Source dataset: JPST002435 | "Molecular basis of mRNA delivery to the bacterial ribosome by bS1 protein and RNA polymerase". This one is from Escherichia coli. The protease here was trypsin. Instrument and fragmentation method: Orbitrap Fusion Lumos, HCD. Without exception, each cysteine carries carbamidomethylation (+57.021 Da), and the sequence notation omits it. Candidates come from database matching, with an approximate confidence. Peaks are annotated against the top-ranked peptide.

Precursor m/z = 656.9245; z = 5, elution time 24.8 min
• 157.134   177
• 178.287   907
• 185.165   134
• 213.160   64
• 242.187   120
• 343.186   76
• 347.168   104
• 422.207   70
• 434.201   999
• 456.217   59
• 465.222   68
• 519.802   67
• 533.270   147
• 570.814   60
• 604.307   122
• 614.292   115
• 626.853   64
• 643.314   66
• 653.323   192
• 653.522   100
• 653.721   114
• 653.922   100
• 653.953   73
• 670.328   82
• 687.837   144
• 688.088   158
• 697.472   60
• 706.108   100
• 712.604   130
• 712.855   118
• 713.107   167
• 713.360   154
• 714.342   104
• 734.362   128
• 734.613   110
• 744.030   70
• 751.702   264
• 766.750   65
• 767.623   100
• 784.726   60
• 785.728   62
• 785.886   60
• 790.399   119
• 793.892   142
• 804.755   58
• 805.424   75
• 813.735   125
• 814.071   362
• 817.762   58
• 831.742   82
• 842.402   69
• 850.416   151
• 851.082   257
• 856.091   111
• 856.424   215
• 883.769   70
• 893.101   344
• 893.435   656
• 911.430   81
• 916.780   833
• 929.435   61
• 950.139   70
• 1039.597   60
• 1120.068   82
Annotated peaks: 347.168 y3, 434.201 y4, 533.270 y5, 604.307 y6, 751.702 y21^3+, 784.726 y22^3+, 813.735 y23^3+, 614.292 b6, 713.360 b7, 842.402 b8, 929.435 b9, 465.222 b9^2+, 744.030 b21^3+, 850.416 b24^3+, 893.101 b25^3+, 916.780 b26^3+, 911.430 b9-H2O, 456.217 b9-H2O^2+, 653.323 parent-H2O^5+, 653.522 parent-NH3^5+, 185.165 int VL-CO, 213.160 int VL, 653.721 parent-NH3^5+ iso1, 653.922 parent-NH3^5+ iso2, 893.435 b25^3+ iso1
Interpretation: AADREAVESVLAQHGLADCVHYVGQAVSGDR (90%)
Modified residues: only the fixed ones
Elemental formula: C137H218N44O48S
Share of listed intensity explained: 51%
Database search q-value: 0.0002
Protein: Phosphoribosylformylglycinamidine synthase (purL, Q8XA46)
Neutral mass: 3279.586 Da
Order taken from the database: A1-A6, L11-H21, Y22-G24, G29-R31